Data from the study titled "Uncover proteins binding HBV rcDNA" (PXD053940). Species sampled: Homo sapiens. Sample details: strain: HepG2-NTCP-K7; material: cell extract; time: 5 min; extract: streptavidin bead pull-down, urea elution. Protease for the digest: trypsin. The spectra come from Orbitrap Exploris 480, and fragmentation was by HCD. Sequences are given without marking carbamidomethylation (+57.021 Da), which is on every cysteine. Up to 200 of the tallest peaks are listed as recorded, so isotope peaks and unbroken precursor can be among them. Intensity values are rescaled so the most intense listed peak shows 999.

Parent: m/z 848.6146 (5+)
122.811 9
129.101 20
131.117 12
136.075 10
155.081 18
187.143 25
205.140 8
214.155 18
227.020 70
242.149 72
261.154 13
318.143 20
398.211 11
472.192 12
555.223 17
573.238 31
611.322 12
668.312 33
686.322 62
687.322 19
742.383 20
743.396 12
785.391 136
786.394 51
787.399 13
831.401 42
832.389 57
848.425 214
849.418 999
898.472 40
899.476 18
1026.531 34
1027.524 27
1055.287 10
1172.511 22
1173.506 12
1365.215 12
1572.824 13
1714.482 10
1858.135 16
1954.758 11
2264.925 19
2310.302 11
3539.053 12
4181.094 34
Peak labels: y2 +NK at 261.15, y3 +H at 398.21, y5 +VN at 611.32, y10 at 1172.51, b3 +[+43.0058]-HYQ at 472.19, b4 +T at 573.24, b5 +L at 686.32, b6 +V at 785.39, b7 +I at 898.47, b8 +Q at 1026.53, y1-18 at 129.10, b4-18 at 555.22, b5-18 at 668.31, int. PG at 155.08, int. IQ-28 at 214.16, int. IQ at 242.15, int. PGY at 318.14, Imm-Y at 136.08, b5 iso1 at 687.32, b6 iso1 at 786.39, b6 iso2 at 787.40, b7 iso1 at 899.48, y10 iso1 at 1173.51
Sequences that fit: {"[+43.0058]-HYQTLVIQLPGYPQHQTVTTTEITHHGTCQDVNHNK": "40%"}